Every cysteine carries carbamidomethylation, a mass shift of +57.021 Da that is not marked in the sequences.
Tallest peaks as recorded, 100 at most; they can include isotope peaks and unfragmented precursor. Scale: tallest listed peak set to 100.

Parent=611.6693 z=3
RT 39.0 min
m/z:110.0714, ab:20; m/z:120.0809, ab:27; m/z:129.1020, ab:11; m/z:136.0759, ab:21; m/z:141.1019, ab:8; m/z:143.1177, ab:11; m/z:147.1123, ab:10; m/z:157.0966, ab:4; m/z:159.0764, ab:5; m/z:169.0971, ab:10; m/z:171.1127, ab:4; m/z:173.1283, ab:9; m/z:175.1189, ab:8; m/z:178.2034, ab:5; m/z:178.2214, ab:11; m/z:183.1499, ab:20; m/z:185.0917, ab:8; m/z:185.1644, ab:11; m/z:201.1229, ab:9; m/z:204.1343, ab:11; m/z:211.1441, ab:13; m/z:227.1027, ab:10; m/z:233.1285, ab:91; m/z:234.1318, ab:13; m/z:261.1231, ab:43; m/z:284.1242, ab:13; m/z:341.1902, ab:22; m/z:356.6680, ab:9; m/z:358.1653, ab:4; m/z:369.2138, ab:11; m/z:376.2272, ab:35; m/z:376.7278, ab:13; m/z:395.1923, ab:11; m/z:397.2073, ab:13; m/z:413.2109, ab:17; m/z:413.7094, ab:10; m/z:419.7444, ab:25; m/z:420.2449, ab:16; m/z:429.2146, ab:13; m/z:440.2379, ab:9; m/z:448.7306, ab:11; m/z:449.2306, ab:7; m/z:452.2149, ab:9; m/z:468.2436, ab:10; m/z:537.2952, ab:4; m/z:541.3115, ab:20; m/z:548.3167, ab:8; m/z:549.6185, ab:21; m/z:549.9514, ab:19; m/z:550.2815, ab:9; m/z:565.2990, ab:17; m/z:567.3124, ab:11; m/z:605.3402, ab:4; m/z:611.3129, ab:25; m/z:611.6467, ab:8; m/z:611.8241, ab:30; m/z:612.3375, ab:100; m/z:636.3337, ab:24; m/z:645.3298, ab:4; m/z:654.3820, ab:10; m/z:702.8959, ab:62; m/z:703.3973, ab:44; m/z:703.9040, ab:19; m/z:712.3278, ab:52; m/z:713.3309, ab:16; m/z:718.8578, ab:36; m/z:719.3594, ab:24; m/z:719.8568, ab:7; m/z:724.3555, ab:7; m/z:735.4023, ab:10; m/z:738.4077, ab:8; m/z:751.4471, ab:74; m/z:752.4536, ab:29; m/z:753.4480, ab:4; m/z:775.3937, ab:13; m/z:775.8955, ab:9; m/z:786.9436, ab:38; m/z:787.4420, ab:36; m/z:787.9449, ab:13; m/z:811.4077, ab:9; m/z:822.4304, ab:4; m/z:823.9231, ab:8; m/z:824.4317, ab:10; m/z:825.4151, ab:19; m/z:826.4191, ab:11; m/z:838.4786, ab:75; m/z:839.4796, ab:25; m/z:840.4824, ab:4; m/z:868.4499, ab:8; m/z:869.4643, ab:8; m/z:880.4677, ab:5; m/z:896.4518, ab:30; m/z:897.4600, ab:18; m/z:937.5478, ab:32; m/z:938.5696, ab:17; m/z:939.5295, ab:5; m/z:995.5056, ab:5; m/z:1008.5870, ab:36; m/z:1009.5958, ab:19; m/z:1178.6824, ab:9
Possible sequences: {"PYPAPEGIAVSPLSLHGK": "99%"}
PTMs: none
Mass error: +1.5 ppm
Bonds covered: 14 of 17
Precursor neutral mass: 1831.986 Da
Termini: one end was not made by the enzyme
Assignments: y1 at 147.1123, y2 at 204.1343, y3 at 341.1902, y5 at 541.3115, y6 at 654.3820, y7 at 751.4471, y7^2+ at 376.2272, y8 at 838.4786, y8^2+ at 419.7444, y9 at 937.5478, y10 at 1008.5870, y12 at 1178.6824, y14^2+ at 702.8959, y15^2+ at 738.4077, y16^2+ at 786.9436, b2 at 261.1231, b4 at 429.2146, b7 at 712.3278, b8 at 825.4151, b9 at 896.4518, b10 at 995.5056, y1-18 at 129.1020, a2 at 233.1285, a9 at 868.4499, internal PA-28 at 141.1019, internal GI-28 at 143.1177, internal SP-28 at 157.0966, internal PA at 169.0971, internal GI at 171.1127, internal LS-28 at 173.1283, internal PL-28 at 183.1499, internal SP at 185.0917, internal LS at 201.1229, internal PL at 211.1441, internal PE at 227.1027, internal PEG at 284.1242, internal PAPE at 395.1923, internal PEGI at 397.2073, internal PAPEG at 452.2149, internal PEGIA at 468.2436, internal PLSLH at 548.3167, internal PAPEGI at 565.2990, internal PEGIAV at 567.3124, internal PLSLHG at 605.3402, imm(H) at 110.0714, imm(Y) at 136.0759, a2 13C at 234.1318, y7^2+ 13C at 376.7278, y8^2+ 13C at 420.2449, y14^2+ 13C at 703.3973, y14^2+ 13C2 at 703.9040, b7 13C at 713.3309, y7 13C at 752.4536, y7 13C2 at 753.4480, y16^2+ 13C at 787.4420, y16^2+ 13C2 at 787.9449, b8 13C at 826.4191, y8 13C at 839.4796, y8 13C2 at 840.4824, a9 13C at 869.4643, b9 13C at 897.4600, y10 13C at 1009.5958

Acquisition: Recorded with HCD fragmentation (instrument: Orbitrap Fusion ETD). The sample consists of synthetic peptides.